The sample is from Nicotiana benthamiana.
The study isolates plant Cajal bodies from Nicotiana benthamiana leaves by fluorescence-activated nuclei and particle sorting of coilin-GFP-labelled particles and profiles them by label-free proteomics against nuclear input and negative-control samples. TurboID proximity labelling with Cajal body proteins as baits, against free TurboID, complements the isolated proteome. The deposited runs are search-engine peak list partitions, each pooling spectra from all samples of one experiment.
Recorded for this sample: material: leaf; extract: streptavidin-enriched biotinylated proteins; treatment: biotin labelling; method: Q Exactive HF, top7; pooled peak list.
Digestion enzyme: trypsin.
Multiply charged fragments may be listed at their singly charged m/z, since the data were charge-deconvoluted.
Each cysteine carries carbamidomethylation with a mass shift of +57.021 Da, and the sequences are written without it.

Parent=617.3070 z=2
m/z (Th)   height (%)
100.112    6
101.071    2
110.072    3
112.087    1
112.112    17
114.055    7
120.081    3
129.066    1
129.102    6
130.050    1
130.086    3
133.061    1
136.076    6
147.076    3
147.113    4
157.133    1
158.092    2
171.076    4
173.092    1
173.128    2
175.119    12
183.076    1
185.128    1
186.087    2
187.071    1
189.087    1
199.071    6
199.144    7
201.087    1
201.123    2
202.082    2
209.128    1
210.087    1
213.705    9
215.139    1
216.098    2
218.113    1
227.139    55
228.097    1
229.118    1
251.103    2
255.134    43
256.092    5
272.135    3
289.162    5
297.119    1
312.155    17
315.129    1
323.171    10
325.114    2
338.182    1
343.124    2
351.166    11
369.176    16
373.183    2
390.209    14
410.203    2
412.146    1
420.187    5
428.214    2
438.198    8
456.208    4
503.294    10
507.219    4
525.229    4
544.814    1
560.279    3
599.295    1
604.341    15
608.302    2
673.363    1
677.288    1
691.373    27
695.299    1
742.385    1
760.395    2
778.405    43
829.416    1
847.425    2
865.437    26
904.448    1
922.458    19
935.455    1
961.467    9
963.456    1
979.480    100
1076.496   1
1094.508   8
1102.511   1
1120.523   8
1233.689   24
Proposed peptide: [+26.0157]-LDGGSSSTLTNR (prob. 0.70); something else (prob. 0.30)
Observed mass: 1232.599 Da
Explained peaks: 112.087 Imm-R-NH3; 112.112 a1; 158.092 y1-NH3; 171.076 internal-ST-H2O; 175.119 y1; 189.087 internal-ST; 202.082 internal-GGS; 215.139 internal-TL; 216.098 internal-TN; 227.139 a2; 255.134 b2; 272.135 y2-NH3; 289.162 y2; 312.155 b3; 351.166 b4-H2O; 369.176 b4; 373.183 y3-NH3; 390.209 y3; 428.214 a5; 438.198 b5-H2O; 456.208 b5; 503.294 y4; 525.229 b6-H2O; 604.341 y5; 608.302 precursor-H2O²⁺; 673.363 y6-H2O; 691.373 y6; 760.395 y7-H2O; 778.405 y7; 847.425 y8-H2O; 865.437 y8; 904.448 y9-H2O; 922.458 y9; 961.467 y10-H2O; 979.480 y10; 1076.496 y11-H2O; 1094.508 y11